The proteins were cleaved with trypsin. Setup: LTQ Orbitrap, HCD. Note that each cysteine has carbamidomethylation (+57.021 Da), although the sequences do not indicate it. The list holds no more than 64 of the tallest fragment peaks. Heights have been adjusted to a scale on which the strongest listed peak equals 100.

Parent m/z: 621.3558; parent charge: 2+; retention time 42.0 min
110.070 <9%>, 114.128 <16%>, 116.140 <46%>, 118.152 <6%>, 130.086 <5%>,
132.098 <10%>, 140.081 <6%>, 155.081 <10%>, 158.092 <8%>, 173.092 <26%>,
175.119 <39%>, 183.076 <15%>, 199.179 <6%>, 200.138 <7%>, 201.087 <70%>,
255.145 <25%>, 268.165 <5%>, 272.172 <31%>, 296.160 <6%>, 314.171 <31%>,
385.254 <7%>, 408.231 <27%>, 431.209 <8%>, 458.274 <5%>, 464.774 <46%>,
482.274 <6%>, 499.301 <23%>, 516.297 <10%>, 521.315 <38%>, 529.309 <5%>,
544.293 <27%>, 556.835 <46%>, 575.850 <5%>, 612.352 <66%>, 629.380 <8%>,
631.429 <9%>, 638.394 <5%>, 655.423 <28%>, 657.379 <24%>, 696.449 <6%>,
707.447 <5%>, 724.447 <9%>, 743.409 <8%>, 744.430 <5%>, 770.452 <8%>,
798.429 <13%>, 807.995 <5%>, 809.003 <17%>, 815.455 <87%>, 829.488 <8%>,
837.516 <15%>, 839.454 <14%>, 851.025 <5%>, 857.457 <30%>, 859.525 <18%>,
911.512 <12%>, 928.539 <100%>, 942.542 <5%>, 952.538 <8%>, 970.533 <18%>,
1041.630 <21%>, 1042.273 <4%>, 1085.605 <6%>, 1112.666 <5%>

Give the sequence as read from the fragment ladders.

At charge 2+, a precursor m/z of 621.3558 gives a neutral mass of 1240.697 Da.

y series read C-terminus first; origin at water plus a proton (19.018):
y1 175.119: +156.101 = R
y2 272.172: +97.053 = P
y3 385.254: +113.082 = L/I
y4 499.301: +114.047 = N
y5 655.423: +156.122 = K(+28.03)
y6 815.455: +160.032 = C(+57.02)
y7 928.539: +113.084 = L/I
y8 1041.630: +113.091 = L/I
y9 1112.666: +71.036 = A
MH+ minus the last y ion: 129.04 = E

Here is the b series, read from the N-terminus and starting from a proton (1.007):
b2 201.087: +200.080 = perhaps A + E (order unknown)
b3 314.171: +113.084 = L/I
b 743.409: +429.238 = residues not identified by this step
b 857.457: +114.048 = N
b 970.533: +113.076 = L/I
Taking water and the last b ion from MH+ leaves 253.16 = perhaps P + R (order unknown)

The peptide assignment is EAIICK(me2)NIPR, for which the calculated mass is 1240.696 Da. Note that the steps do not separate L from I.

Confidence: 90%
Peak assignments: 175.12: y1+, 272.17: y2+, 385.25: y3+, 499.30: y4+, 655.42: y5+, 815.46: y6+, 408.23: y6++, 928.54: y7+, 464.77: y7++, 1041.63: y8+, 521.32: y8++, 1112.67: y9+, 556.84: y9++, 201.09: b2+, 314.17: b3+, 743.41: b6+, 857.46: b7+, 970.53: b8+, 158.09: y1-NH3+, 255.15: y2-NH3+, 482.27: y4-NH3+, 638.39: y5-NH3+, 798.43: y6-NH3+, 911.51: y7-NH3+, 183.08: b2-H2O+, 296.16: b3-H2O+, 173.09: a2+, 942.54: a8+, 612.35: p-H2O++, 431.21: internal CK(me2)N, 544.29: internal ICK(me2)N